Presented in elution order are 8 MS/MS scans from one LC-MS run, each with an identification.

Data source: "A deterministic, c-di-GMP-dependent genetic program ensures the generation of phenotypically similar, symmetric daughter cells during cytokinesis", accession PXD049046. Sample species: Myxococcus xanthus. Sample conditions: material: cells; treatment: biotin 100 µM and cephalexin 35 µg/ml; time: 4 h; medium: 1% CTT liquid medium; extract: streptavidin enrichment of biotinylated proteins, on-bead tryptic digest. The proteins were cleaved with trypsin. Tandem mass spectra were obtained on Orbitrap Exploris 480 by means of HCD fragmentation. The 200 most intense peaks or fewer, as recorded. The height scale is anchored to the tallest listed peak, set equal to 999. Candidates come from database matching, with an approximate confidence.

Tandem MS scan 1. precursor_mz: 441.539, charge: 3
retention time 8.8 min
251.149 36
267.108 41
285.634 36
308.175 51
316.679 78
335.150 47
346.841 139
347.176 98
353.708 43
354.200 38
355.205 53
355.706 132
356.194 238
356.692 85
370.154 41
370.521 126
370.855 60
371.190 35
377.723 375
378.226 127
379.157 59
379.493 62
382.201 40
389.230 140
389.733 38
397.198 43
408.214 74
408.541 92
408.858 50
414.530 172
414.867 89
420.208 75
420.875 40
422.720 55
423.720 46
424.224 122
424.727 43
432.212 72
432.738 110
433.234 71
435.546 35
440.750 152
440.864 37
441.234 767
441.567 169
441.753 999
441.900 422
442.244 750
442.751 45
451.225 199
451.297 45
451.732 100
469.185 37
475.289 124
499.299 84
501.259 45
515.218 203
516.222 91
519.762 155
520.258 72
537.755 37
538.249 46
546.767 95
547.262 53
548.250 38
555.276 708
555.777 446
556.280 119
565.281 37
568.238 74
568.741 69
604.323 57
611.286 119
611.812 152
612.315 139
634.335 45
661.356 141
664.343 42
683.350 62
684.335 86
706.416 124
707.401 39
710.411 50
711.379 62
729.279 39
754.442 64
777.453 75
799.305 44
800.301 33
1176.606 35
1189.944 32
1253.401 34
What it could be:
1. DRENM[Oxidation]GENITK: 0.90
Mods: oxidation on M5 | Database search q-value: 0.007 | Taxon: Myxococcus xanthus
Assignments:
420.208	parent-CH4SO 3+
475.289	y4
515.218	b4
516.222	b4 M+1
604.323	y5
661.356	y6

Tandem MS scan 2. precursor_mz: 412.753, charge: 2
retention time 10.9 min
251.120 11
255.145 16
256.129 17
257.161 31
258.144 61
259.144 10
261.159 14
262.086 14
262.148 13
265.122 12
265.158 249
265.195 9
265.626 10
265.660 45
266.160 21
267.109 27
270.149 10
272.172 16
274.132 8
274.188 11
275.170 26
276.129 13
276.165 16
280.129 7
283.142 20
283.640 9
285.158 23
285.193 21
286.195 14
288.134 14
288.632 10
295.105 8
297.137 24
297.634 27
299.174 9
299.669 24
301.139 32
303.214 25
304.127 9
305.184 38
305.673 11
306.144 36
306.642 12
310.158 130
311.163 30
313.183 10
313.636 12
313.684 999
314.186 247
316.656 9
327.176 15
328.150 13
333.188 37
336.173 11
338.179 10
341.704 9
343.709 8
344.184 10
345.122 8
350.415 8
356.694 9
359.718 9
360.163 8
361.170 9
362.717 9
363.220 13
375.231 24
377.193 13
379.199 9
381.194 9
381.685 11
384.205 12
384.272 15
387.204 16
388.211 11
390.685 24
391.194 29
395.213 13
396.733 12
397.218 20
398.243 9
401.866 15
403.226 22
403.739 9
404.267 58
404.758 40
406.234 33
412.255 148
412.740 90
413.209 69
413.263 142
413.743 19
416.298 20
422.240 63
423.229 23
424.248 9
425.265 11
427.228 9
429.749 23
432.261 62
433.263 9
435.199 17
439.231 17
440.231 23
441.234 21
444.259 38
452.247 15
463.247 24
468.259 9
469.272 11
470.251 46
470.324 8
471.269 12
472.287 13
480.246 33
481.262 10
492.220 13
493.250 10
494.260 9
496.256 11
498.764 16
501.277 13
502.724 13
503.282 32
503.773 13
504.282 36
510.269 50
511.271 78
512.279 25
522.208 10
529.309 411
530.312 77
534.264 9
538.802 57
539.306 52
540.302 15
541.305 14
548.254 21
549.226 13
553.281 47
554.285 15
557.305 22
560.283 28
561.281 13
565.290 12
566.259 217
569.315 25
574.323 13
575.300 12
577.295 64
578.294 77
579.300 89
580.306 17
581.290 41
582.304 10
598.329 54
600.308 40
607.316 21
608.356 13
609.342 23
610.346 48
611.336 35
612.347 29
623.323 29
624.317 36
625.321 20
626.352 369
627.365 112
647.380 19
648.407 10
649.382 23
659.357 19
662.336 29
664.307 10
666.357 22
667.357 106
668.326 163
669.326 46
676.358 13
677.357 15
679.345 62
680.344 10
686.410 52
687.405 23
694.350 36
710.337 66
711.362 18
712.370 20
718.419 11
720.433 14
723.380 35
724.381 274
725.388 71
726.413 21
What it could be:
1. VVPPGTVR: 0.99
Mods: none | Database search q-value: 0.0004
Assignments:
256.129	int. PGT
257.161	y2-NH3
258.144	int. GTV
259.144	int. GTV M+1
265.158	y5 2+
265.660	y5 2+ M+1
266.160	y5 2+ M+2
274.188	y2
313.684	y6 2+
314.186	y6 2+ M+1
363.220	y7 2+
375.231	y3
432.261	y4
433.263	y4 M+1
452.247	int. PPGTV
529.309	y5
530.312	y5 M+1
608.356	y6-H2O
609.342	y6-NH3
626.352	y6

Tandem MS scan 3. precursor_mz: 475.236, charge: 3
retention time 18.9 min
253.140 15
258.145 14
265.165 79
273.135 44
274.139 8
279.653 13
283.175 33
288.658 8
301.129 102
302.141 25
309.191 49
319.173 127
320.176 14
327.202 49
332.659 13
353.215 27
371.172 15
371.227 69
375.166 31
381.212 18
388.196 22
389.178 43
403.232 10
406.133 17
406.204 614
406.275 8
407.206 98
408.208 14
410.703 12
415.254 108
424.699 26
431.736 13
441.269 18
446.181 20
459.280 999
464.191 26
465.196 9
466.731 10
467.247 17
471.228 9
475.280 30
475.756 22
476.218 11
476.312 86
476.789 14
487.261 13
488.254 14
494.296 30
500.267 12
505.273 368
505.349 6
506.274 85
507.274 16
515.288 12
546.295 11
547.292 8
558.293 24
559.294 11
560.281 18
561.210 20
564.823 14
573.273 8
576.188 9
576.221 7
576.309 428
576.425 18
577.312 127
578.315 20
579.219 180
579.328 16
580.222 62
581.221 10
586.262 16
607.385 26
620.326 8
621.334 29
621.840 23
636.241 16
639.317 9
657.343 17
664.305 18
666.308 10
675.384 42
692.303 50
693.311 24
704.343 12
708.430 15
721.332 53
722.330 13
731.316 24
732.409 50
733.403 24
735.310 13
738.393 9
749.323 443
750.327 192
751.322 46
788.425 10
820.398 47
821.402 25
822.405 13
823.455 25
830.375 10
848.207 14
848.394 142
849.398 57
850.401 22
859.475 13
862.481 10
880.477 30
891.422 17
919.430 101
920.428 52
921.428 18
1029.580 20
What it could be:
1. HYYDIGVAVSGSR: 0.99
Mods: none | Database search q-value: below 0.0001
Assignments:
253.140	y5 2+
258.145	int. AVS
273.135	a2
274.139	a2 M+1
279.653	y6-H2O 2+
288.658	y6 2+
301.129	b2
319.173	y3
320.176	y3 M+1
327.202	int. GVAV
375.166	b6 2+
388.196	y4-H2O
389.178	y4-NH3
406.204	y4
407.206	y4 M+1
408.208	y4 M+2
424.699	b7 2+
446.181	b3-H2O
464.191	b3
465.196	b3 M+1
487.261	y5-H2O
505.273	y5
506.274	y5 M+1
507.274	y5 M+2
558.293	y6-H2O
559.294	y6-H2O M+1
561.210	b4-H2O
576.309	y6
577.312	y6 M+1
578.315	y6 M+2
579.219	b4
580.222	b4 M+1
581.221	b4 M+2
664.305	a5
675.384	y7
692.303	b5
693.311	b5 M+1
721.332	a6
722.330	a6 M+1
731.316	b6-H2O
749.323	b6
750.327	b6 M+1
820.398	a7
821.402	a7 M+1
822.405	a7 M+2
830.375	b7-H2O
848.394	b7
849.398	b7 M+1
850.401	b7 M+2
919.430	b8
920.428	b8 M+1
921.428	b8 M+2

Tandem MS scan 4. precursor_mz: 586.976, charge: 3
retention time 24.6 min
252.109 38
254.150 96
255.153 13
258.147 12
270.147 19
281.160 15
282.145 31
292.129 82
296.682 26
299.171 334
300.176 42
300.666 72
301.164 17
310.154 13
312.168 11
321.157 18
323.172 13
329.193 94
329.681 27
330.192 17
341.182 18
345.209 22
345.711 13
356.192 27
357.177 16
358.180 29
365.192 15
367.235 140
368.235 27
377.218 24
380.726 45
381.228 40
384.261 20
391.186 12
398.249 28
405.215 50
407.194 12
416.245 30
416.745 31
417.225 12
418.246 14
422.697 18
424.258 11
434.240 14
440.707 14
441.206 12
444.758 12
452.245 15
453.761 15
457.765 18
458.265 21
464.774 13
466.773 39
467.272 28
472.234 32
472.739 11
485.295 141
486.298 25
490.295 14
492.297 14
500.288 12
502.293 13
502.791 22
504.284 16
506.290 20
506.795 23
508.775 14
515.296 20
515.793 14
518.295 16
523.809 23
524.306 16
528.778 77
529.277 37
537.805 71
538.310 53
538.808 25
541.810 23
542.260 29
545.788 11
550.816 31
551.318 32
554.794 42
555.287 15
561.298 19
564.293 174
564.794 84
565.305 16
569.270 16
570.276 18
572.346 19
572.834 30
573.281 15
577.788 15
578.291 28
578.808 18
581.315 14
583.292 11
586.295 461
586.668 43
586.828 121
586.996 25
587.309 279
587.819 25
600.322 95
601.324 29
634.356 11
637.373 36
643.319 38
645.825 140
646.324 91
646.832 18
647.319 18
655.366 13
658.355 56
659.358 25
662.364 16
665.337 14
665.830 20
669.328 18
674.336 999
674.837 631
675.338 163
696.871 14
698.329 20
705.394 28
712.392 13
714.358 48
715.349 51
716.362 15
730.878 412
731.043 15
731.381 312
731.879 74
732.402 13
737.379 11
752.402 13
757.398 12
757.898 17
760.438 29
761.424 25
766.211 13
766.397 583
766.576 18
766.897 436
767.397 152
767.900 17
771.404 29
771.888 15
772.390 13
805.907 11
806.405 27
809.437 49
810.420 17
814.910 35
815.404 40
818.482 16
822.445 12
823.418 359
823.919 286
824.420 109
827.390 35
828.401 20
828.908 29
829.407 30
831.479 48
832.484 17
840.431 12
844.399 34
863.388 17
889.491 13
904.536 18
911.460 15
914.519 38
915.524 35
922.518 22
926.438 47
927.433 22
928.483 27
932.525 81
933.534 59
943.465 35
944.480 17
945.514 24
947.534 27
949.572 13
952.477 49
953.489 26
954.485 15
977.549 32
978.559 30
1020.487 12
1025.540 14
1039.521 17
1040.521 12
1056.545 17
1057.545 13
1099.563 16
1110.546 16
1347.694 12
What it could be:
1. INALGYALVEDDRPGR: 0.99
Mods: none | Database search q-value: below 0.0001 | Taxon: Myxococcus xanthus
Assignments:
281.160	b3-H2O
282.145	b3-NH3
292.129	int. GYA
299.171	b3
300.176	b3 M+1
300.666	y5 2+
312.168	y3-NH3
329.193	y3
356.192	int. NALG
358.180	y6 2+
405.215	int. ALGY
422.697	y7 2+
452.245	b5-NH3
472.234	y8 2+
472.739	y8 2+ M+1
485.295	y4
486.298	y4 M+1
528.778	y9 2+
529.277	y9 2+ M+1
555.287	y10-H2O 2+
564.293	y10 2+
564.794	y10 2+ M+1
583.292	y5-NH3
600.322	y5
601.324	y5 M+1
645.825	y11 2+
646.324	y11 2+ M+1
665.337	y12-H2O 2+
665.830	y12-NH3 2+
674.336	y12 2+
674.837	y12 2+ M+1
675.338	y12 2+ M+2
698.329	y6-NH3
715.349	y6
730.878	y13 2+
731.381	y13 2+ M+1
731.879	y13 2+ M+2
757.398	y14-H2O 2+
757.898	y14-H2O 2+ M+1
766.397	y14 2+
766.897	y14 2+ M+1
767.397	y14 2+ M+2
767.900	y14 2+ M+3
814.910	y15-NH3 2+
823.418	y15 2+
823.919	y15 2+ M+1
824.420	y15 2+ M+2
844.399	y7
926.438	y8-NH3
943.465	y8
1039.521	y9-NH3
1040.521	y9-NH3 M+1
1056.545	y9
1057.545	y9 M+1
1110.546	y10-NH3
Probably co-isolated: LNEIAMSVIGK, 2+, precursor 587.83. Ions: b3 357.177, y6 634.356, y7 705.394, y8 818.482

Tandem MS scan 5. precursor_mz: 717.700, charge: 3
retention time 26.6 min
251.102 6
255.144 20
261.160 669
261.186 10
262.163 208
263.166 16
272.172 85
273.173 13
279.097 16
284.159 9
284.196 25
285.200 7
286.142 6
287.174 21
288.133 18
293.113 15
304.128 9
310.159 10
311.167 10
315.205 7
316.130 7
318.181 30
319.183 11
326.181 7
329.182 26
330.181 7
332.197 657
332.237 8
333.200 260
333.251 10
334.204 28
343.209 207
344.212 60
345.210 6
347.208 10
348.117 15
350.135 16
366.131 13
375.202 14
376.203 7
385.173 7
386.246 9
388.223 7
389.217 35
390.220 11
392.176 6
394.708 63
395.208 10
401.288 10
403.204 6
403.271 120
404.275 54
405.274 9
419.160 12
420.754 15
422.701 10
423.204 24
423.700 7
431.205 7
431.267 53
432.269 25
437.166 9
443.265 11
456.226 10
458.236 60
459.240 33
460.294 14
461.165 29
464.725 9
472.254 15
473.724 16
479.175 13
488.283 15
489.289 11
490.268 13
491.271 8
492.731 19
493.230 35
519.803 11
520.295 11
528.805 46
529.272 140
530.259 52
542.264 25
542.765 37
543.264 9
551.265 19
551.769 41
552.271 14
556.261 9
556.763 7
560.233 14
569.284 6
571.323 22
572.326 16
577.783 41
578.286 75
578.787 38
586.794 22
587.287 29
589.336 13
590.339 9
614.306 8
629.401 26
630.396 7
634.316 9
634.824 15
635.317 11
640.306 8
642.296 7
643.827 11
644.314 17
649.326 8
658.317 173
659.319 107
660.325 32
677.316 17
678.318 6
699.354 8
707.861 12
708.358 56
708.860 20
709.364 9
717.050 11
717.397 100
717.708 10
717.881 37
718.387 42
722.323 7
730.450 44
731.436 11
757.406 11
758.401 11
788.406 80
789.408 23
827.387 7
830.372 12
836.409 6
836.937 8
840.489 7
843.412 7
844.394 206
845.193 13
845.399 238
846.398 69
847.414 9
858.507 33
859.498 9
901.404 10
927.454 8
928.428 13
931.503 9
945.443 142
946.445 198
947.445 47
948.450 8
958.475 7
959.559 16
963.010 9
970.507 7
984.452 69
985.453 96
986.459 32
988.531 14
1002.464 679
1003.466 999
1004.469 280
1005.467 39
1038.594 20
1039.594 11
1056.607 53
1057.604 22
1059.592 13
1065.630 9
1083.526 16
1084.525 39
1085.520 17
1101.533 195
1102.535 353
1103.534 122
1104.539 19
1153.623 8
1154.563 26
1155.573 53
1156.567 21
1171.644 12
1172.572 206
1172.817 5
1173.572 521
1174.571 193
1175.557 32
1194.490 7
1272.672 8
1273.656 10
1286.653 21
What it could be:
1. EGYEVVTTTDPTQTVEILR: 0.90
Mods: none | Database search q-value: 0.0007 | Taxon: Myxococcus xanthus
Assignments:
315.205	y5 2+
350.135	b3
401.288	y3
420.754	y7-H2O 2+
461.165	b4-H2O
479.175	b4
519.803	y9-H2O 2+
520.295	y9-NH3 2+
528.805	y9 2+
560.233	b5-H2O
629.401	y5
649.326	a6
677.316	b6
678.318	b6 M+1
730.450	y6
840.489	y7-H2O
858.507	y7
959.559	y8
1038.594	y9-H2O
1039.594	y9-H2O M+1
1056.607	y9
1057.604	y9 M+1
1153.623	y10-H2O
1171.644	y10
1272.672	y11
Probably co-isolated: FLAVGTWEADAPR, 2+, precursor 716.87. Ions: b2 261.160, y2 272.172, b3 332.197, y3 343.209, b4 431.267, y4 458.236, y5 529.272, b6 589.336, y6 658.317, y7 844.394, y8 945.443, y9 1002.464, y10 1101.533, y11 1172.572

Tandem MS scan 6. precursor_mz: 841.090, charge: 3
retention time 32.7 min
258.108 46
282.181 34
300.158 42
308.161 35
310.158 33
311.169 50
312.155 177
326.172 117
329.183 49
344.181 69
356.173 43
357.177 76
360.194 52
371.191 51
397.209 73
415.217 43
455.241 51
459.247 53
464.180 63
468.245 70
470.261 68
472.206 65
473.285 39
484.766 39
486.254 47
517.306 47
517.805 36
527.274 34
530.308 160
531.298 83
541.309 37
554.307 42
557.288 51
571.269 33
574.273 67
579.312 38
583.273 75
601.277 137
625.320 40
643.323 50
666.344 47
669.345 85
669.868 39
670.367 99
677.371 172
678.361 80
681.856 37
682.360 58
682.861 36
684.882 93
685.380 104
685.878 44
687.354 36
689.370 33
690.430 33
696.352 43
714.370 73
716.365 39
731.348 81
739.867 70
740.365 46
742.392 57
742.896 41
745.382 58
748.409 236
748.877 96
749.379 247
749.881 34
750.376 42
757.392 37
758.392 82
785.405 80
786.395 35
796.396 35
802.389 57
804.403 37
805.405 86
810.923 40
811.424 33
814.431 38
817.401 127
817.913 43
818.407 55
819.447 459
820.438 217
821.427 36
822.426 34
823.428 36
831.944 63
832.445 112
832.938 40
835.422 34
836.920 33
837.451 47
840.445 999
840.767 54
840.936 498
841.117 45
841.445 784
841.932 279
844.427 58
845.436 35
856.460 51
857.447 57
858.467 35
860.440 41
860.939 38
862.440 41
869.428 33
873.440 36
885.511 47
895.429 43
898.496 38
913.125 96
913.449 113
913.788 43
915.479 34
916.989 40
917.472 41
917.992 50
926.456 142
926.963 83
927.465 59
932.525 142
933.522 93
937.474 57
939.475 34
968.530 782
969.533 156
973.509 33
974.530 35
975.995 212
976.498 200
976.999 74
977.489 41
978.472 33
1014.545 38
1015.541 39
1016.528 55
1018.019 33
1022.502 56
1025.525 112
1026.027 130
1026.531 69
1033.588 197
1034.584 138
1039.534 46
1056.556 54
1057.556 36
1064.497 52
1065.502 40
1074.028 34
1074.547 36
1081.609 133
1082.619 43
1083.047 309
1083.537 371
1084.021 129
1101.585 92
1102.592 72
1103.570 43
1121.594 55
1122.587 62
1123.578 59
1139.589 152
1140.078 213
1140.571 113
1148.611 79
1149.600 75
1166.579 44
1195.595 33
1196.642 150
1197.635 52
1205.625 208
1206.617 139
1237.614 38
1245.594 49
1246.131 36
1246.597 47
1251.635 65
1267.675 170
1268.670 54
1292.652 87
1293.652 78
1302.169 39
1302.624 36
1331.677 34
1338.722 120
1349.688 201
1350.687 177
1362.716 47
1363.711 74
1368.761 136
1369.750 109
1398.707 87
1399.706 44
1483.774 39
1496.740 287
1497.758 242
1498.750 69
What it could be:
1. DGALDVVFAHPDEVGTLDLSPEPK: 0.90
Mods: none | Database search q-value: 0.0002 | Taxon: Myxococcus xanthus
Assignments:
300.158	int. ALD
329.183	a4
356.173	int. FAH
357.177	b4
455.241	int. VFAH
470.261	y4
472.206	b5
557.288	y5
571.269	b6
670.367	y6
739.867	y14-H2O 2+
740.365	y14-H2O 2+ M+1
748.877	y14 2+
785.405	y7
817.401	b8
818.407	b8 M+1
835.422	parent-NH3 3+
844.427	y16-NH3 2+
898.496	y8
917.472	y17-H2O 2+
926.456	b18 2+
926.963	b18 2+ M+1
927.465	b18 2+ M+2
975.995	y18 2+
976.498	y18 2+ M+1
976.999	y18 2+ M+2
1016.528	y19-H2O 2+
1025.525	b10
1026.531	b10 M+1
1039.534	y10-NH3
1056.556	y10
1057.556	y10 M+1
1074.028	y20-H2O 2+
1074.547	y20-NH3 2+
1083.047	y20 2+
1139.589	y21 2+
1166.579	y22-NH3 2+
1496.740	y14
Probably co-isolated: ETLAADIPLAIDHFR, 2+, precursor 841.45. Ions: b3 344.181, b4 415.217, y3 459.247, b5 486.254, y4 574.273, y5 687.354, b7 714.370, y6 758.392, b8 811.424, y8 968.530, y9 1081.609, y10 1196.642, y11 1267.675, y12 1338.722

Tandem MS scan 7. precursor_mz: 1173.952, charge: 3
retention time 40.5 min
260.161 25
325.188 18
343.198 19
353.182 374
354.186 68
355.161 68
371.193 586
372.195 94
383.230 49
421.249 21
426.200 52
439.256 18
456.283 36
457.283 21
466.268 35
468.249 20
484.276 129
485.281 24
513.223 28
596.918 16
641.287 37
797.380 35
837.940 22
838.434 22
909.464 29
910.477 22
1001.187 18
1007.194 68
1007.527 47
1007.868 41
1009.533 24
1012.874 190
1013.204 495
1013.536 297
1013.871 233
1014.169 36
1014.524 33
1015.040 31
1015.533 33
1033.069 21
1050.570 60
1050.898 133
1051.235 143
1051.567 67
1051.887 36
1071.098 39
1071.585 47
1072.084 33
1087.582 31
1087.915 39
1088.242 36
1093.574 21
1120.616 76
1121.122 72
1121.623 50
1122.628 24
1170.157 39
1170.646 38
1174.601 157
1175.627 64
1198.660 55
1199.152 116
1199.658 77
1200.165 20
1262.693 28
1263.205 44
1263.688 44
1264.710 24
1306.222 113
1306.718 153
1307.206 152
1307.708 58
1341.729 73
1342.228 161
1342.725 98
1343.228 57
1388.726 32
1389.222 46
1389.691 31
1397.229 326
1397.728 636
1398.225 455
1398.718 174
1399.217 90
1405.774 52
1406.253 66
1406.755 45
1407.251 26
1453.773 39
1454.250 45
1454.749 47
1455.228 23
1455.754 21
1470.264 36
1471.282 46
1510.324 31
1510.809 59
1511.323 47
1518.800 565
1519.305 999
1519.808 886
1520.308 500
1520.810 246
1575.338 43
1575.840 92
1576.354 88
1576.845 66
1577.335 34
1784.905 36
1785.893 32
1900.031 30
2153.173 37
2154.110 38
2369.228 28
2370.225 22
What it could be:
1. ELQLPEQASQGVVLGALLTTRPQVMEC[Carbamidomethyl]LVDPK: 0.90
Mods: carbamidomethylation on C27 | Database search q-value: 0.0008
Assignments:
325.188	int. PQV
343.198	a3
353.182	b3-H2O
354.186	b3-H2O M+1
355.161	int. PEQ
371.193	b3
372.195	b3 M+1
426.200	int. PEQA
456.283	a4
457.283	a4 M+1
466.268	b4-H2O
468.249	int. QLPE
484.276	b4
485.281	b4 M+1
641.287	int. PEQASQ
909.464	b8
1014.524	y18 2+
1050.570	y29 3+
1050.898	y29 3+ M+1
1051.235	y29 3+ M+2
1051.567	y29 3+ M+3
1071.098	y19 2+
1120.616	y20 2+
1121.122	y20 2+ M+1
1121.623	y20 2+ M+2
1170.157	y21 2+
1198.660	y22 2+
1199.152	y22 2+ M+1
1199.658	y22 2+ M+2
1200.165	y22 2+ M+3
1262.693	y23 2+
1263.205	y23 2+ M+1
1306.222	y24 2+
1306.718	y24 2+ M+1
1341.729	y25 2+
1342.228	y25 2+ M+1
1342.725	y25 2+ M+2
1343.228	y25 2+ M+3
1397.229	y26-NH3 2+
1397.728	y26-NH3 2+ M+1
1398.225	y26-NH3 2+ M+2
1398.718	y26-NH3 2+ M+3
1405.774	y26 2+
1470.264	y27 2+
1518.800	y28 2+
1519.305	y28 2+ M+1
1519.808	y28 2+ M+2
1520.308	y28 2+ M+3
1575.338	y29 2+
1575.840	y29 2+ M+1
1576.354	y29 2+ M+2
1576.845	y29 2+ M+3
1900.031	y16

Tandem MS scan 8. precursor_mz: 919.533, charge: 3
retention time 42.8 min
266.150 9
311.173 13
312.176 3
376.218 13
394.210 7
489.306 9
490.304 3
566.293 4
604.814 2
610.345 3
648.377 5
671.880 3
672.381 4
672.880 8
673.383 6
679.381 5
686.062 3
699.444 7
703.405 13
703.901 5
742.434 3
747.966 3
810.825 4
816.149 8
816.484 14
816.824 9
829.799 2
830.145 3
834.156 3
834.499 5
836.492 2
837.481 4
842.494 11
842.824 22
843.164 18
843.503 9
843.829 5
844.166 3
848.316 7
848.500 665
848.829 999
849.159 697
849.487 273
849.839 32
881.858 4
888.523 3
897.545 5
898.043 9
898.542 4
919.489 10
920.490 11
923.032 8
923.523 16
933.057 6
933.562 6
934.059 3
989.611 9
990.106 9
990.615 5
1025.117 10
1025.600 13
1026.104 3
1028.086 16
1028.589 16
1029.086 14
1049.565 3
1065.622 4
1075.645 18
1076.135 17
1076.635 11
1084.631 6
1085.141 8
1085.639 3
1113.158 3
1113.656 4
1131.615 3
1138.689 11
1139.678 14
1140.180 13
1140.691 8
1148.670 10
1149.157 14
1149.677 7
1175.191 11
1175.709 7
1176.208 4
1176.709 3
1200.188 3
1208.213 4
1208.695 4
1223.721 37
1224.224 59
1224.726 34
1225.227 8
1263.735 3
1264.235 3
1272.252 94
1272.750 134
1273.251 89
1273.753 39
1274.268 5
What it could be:
1. NVPPAQTALAWLLSRPAVTAPIIGATK: 0.90
Mods: none | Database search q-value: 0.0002 | Taxon: Myxococcus xanthus
Assignments:
266.150	int. PPA
311.173	b3
312.176	b3 M+1
376.218	y4
394.210	int. PPAQ
489.306	y5
566.293	int. PPAQTA
699.444	y7
747.966	y15 2+
816.149	y24 3+
816.484	y24 3+ M+1
816.824	y24 3+ M+2
848.500	y25 3+
848.829	y25 3+ M+1
849.159	y25 3+ M+2
849.487	y25 3+ M+3
897.545	y17 2+
898.043	y17 2+ M+1
898.542	y17 2+ M+2
933.057	y18 2+
933.562	y18 2+ M+1
934.059	y18 2+ M+2
989.611	y19 2+
990.106	y19 2+ M+1
990.615	y19 2+ M+2
1025.117	y20 2+
1075.645	y21 2+
1138.689	y12
1139.678	y22 2+
1140.180	y22 2+ M+1
1140.691	y22 2+ M+2
1175.191	y23 2+
1223.721	y24 2+
1224.224	y24 2+ M+1
1224.726	y24 2+ M+2
1225.227	y24 2+ M+3
1263.735	y25-NH3 2+
1264.235	y25-NH3 2+ M+1
1272.252	y25 2+
1272.750	y25 2+ M+1
1273.251	y25 2+ M+2
1273.753	y25 2+ M+3